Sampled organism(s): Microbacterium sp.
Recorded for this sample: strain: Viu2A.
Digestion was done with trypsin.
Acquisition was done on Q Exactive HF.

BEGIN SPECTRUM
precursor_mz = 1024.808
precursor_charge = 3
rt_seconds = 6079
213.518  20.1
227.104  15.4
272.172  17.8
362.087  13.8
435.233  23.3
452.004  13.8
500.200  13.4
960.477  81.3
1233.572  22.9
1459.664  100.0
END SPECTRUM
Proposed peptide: VYFGENSPEYSIVGAPEGSEPAEIDYPR (60%)
Precursor neutral mass: 3071.402 Da
Peak labels:
internal PE: 227.104
y2: 272.172
y3: 435.233
internal PEGSE: 500.200
y8: 960.477
y11: 1233.572
y13: 1459.664